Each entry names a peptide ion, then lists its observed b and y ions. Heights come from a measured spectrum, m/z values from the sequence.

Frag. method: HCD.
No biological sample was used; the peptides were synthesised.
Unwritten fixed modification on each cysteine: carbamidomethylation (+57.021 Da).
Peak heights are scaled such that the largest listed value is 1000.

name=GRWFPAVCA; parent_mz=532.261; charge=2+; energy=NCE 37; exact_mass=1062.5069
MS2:
{214.130, 91} (b2);{250.086, 827} (y2);{322.669, 77} (b5^2);{349.154, 48} (y3);{358.187, 47} (b6^2)
{400.209, 98} (b3);{407.722, 16} (b7^2);{517.244, 24} (y5);{547.278, 257} (b4);{644.330, 48} (b5)
{715.367, 1000} (b6);{814.436, 540} (b7)

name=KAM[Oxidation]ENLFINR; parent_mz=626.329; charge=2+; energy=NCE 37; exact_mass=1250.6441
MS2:
{175.119, 559} (y1);{200.139, 234} (b2);{289.162, 354} (y2);{347.175, 61} (b3);{402.246, 436} (y3)
{476.217, 55} (b4);{526.763, 14} (y8^2);{549.314, 881} (y4);{562.282, 12} (y9^2);{590.260, 46} (b5)
{662.398, 624} (y5);{703.344, 90} (b6);{776.441, 998} (y6);{850.413, 62} (b7);{905.484, 1000} (y7)
{963.497, 41} (b8);{1052.519, 209} (y8);{1077.540, 14} (b9);{1123.556, 293} (y9)

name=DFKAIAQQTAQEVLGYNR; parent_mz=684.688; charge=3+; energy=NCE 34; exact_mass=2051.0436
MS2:
{175.119, 195} (y1);{263.103, 55} (b2);{289.162, 84} (y2);{311.669, 16} (y5^2);{323.682, 20} (b6^2)
{387.711, 57} (b7^2);{391.198, 46} (b3);{451.740, 30} (b8^2);{452.225, 126} (y3);{462.235, 226} (b4)
{502.264, 47} (b9^2);{509.247, 1000} (y4);{575.319, 299} (b5);{622.331, 773} (y5);{646.356, 210} (b6)
{666.333, 73} (b12^2);{721.399, 492} (y6);{774.414, 135} (b7);{850.442, 409} (y7);{895.481, 18} (y16^2)
{902.473, 63} (b8);{978.500, 367} (y8);{1003.521, 52} (b9);{1049.537, 213} (y9);{1074.558, 46} (b10)
{1150.585, 126} (y10);{1202.616, 23} (b11);{1278.644, 22} (y11);{1331.659, 28} (b12)

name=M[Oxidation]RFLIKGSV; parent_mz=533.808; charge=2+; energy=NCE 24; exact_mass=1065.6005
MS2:
{118.086, 96} (y1);{205.118, 150} (y2);{262.140, 173} (y3);{304.144, 29} (b2);{390.235, 341} (y4)
{403.241, 72} (b6^2);{431.752, 328} (b7^2);{475.268, 654} (b8^2);{503.319, 79} (y5);{564.296, 153} (b4)
{677.380, 1000} (b5);{763.471, 33} (y7);{805.475, 458} (b6);{862.497, 39} (b7)

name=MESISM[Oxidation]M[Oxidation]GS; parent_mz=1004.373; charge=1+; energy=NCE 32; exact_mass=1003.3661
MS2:
{261.090, 422} (b2);{310.107, 1000} (y3);{348.122, 548} (b3);{457.142, 481} (y4);{461.206, 44} (b4)
{544.174, 411} (y5);{548.238, 74} (b5);{657.258, 47} (y6);{695.274, 69} (b6);{744.290, 35} (y7)

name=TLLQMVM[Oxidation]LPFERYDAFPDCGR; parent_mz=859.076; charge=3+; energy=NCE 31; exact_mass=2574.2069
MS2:
{215.139, 862} (b2);{328.223, 179} (b3);{392.171, 393} (y3);{456.282, 97} (b4);{587.322, 62} (b5)
{604.251, 118} (y5);{628.777, 59} (y10^2);{751.319, 58} (y6);{815.359, 1000} (y13^2);{822.356, 203} (y7)
{871.901, 414} (y14^2);{945.419, 296} (y15^2);{994.953, 453} (y16^2);{1060.474, 643} (y17^2);{1124.503, 350} (y18^2)
{1181.045, 233} (y19^2)